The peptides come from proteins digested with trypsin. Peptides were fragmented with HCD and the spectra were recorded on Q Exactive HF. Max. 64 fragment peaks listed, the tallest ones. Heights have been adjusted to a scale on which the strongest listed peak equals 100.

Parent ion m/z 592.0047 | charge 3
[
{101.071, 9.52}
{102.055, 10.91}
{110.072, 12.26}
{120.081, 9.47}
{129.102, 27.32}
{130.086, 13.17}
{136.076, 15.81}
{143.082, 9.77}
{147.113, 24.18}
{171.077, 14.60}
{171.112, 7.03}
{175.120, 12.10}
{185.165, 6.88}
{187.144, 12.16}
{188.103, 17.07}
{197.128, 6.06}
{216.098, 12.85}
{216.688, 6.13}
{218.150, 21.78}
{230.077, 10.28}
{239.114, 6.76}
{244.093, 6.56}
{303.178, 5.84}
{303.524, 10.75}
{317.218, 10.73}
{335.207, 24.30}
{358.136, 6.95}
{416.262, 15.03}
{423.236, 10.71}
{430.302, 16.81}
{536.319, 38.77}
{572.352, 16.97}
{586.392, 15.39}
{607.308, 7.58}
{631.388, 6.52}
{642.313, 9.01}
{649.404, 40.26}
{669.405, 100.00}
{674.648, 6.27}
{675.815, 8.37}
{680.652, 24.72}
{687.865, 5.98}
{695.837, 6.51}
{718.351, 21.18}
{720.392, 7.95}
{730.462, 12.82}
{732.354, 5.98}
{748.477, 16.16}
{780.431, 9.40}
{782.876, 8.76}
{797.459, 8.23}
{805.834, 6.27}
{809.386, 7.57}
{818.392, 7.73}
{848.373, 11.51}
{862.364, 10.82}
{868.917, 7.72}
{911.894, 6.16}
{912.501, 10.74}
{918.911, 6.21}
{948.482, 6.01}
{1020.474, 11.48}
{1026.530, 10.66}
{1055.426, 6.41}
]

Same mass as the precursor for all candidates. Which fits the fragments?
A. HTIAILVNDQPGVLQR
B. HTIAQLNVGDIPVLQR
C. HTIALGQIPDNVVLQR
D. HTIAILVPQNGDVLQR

Option: A; peptide: HTIAILVNDQPGVLQR.

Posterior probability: 99%
Fragment matches:
mz,ion
175.120,y1
303.178,y2
416.262,y3
572.352,y5
669.405,y6
335.207,y6^2
797.459,y7
912.501,y8
1026.530,y9
239.114,b2
423.236,b4
536.319,b5
649.404,b6
748.477,b7
780.431,y7-NH3
631.388,b6-H2O
730.462,b7-H2O
216.098,int. DQ-CO
230.077,int. ND
244.093,int. DQ
358.136,int. NDQ
101.071,Imm-Q
110.072,Imm-H